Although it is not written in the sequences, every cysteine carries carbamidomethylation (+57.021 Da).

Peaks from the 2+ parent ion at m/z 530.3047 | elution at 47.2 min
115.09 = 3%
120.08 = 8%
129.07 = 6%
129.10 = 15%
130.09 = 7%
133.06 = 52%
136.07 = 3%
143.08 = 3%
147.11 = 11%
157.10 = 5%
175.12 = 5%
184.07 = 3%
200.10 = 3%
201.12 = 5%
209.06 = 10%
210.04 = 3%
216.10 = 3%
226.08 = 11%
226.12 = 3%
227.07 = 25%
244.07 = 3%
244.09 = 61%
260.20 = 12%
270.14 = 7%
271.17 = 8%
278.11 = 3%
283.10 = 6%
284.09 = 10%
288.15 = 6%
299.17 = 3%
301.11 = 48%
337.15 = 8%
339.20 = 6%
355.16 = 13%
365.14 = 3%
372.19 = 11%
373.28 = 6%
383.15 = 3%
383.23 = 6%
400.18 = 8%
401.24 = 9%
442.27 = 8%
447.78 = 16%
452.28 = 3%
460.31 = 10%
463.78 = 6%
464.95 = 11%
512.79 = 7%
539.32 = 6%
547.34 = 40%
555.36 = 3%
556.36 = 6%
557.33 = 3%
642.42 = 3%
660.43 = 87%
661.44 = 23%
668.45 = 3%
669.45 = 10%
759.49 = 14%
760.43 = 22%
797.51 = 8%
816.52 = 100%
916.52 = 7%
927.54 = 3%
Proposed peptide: DQGVISSLLK (99%)
Modifications: none | Calculated mass: 1058.5972 Da | Mass error: -2.2 ppm | Explained intensity: 65% | Bonds covered: 8 of 9 | Species: Homo sapiens | Measured neutral mass: 1058.595 Da | Stretches of unproven order: D1-Q2
Identified fragments:
mz,ion
816.52,y(8)
660.43,y(6)
244.09,b(2)
301.11,b(3)
547.34,y(5)
227.07,b(2)-NH3
129.10,y(1)-H2O
759.49,y(7)
260.20,y(2)
226.08,b(2)-H2O
372.19,a(4)
147.11,y(1)
460.31,y(4)
284.09,b(3)-NH3
401.24,int(ISSL)
400.18,b(4)
270.14,int(ISS-H2O)
130.09,y(1)-NH3
288.15,int(ISS)
283.10,b(3)-H2O
463.78,y(9)-H2O 2+
373.28,y(3)
157.10,int(GV)
201.12,int(IS)
927.54,y(9)-NH3
383.15,b(4)-NH3
642.42,y(6)-H2O
216.10,a(2)

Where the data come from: The sample originates from Homo sapiens. Fragmentation mode: HCD.